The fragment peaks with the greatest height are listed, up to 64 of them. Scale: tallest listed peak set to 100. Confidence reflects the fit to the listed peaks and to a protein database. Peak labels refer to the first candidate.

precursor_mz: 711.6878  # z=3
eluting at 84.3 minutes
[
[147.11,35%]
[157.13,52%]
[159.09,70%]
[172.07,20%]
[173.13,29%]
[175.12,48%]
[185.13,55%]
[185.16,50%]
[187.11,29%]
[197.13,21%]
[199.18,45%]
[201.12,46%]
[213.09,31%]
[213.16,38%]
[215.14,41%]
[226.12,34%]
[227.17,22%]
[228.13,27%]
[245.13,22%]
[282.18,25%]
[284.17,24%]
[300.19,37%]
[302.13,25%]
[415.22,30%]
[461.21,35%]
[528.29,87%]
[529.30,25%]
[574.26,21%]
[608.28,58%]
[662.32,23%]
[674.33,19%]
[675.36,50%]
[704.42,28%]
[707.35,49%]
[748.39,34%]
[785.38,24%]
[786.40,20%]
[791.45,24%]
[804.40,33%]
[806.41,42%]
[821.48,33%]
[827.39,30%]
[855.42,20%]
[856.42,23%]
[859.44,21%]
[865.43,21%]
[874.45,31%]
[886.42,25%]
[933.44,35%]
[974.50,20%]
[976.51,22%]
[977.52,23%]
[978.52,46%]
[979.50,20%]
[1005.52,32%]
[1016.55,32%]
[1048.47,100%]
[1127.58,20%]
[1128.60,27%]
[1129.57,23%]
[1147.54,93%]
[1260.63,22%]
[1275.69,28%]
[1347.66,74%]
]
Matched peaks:
147.11  y1
284.17  y2
528.29  y4
675.36  y5
804.40  y6
933.44  y7
1048.47  y8
1147.54  y9
1260.63  y10
1347.66  y11
674.33  y11^2
172.07  b3
786.40  b9
855.42  b10-H2O
282.18  int. SVL-H2O
300.19  int. SVL
302.13  int. DSV
415.22  int. DSVL
Peptide: GGGTDSVLVSIVDEEFPFHK [very strong, 99%]
Chemical formula: C96H145N23O32
Matched intensity: 33%
Cleavages seen: 11 of 19
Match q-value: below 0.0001
Protein: RNA helicase aquarius (100116368, A0A7M7ITH5)
Protein positions: 945-964
Species: Nasonia vitripennis
Order taken from the database: T4-V9, P17-F18

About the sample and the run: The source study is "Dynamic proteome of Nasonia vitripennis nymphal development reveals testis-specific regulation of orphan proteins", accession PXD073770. The sample was sourced from Nasonia vitripennis. Digestion enzyme: trypsin. Measured on Q Exactive HF.